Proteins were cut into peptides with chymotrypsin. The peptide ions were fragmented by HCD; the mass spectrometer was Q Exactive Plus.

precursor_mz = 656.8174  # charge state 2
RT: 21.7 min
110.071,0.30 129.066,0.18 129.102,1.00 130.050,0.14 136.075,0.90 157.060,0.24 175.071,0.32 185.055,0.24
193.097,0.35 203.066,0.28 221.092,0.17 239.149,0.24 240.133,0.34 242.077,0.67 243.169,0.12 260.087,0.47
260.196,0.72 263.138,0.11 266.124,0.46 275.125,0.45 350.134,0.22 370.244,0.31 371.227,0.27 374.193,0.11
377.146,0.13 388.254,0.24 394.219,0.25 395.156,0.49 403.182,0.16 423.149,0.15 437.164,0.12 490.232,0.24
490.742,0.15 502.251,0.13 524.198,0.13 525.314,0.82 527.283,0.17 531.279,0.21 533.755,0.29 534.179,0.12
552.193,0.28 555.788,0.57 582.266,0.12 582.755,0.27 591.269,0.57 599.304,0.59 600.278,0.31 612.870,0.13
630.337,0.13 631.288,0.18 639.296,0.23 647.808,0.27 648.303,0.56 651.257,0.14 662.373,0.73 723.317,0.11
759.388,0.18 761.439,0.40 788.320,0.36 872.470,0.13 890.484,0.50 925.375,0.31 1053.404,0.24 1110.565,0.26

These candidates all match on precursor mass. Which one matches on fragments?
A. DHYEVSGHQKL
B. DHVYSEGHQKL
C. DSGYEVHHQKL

C, peptide DSGYEVHHQKL.

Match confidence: secure, 99%
Fragment matches: 136.075 -> immonium Y, 525.314 -> y4, 662.373 -> y5, 260.196 -> y2, 242.077 -> b3-H2O, 599.304 -> y10^2+, 591.269 -> b10^2+, 555.788 -> y9^2+, 648.303 -> precursor-NH3^2+, 890.484 -> y7, 395.156 -> a4, 260.087 -> b3, 266.124 -> int HQ, 275.125 -> int HH, 761.439 -> y6, 788.320 -> b7, 193.097 -> int GY-CO, 175.071 -> a2, 370.244 -> y3-H2O, 925.375 -> b8, 110.071 -> immonium H, 203.066 -> b2, 552.193 -> b5, 582.755 -> b10-NH3^2+, 371.227 -> y3-NH3, 647.808 -> precursor-H2O^2+, 1110.565 -> y9, 394.219 -> int HQK, 388.254 -> y3, 185.055 -> b2-H2O, 350.134 -> int GYE, 531.279 -> int HHQK, 221.092 -> int GY, 403.182 -> int HHQ, 423.149 -> b4, 651.257 -> b6, 524.198 -> a5, 872.470 -> y7-H2O, 502.251 -> int VHHQ, 534.179 -> b5-H2O, 243.169 -> y2-NH3, 437.164 -> int SGYE, 582.266 -> b10-H2O^2+, 374.193 -> int VHH